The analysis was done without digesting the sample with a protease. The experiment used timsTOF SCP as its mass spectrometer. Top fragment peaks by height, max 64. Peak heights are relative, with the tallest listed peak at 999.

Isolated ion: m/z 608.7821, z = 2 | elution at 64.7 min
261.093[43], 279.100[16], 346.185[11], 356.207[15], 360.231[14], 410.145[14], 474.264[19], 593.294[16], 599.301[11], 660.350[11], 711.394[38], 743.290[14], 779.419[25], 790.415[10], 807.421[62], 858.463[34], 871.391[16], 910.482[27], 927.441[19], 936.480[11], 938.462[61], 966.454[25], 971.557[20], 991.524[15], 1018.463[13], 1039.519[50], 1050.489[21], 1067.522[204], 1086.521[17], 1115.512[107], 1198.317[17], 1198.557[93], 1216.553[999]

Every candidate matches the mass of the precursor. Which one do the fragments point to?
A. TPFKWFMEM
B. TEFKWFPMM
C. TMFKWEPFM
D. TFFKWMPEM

A.

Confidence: confident
Peak annotations: y2-H2O (261.093), y2 (279.100), b3 (346.185), y3 (410.145), b4 (474.264), KWFM internal (593.294), b5 (660.350), y5 (743.290), a6 (779.419), b6-NH3 (790.415), b6 (807.421), y6 (871.391), b7 (938.462), y7 (1018.463), a8 (1039.519), b8-NH3 (1050.489), b8 (1067.522), y8 (1115.512), precursor (1216.553)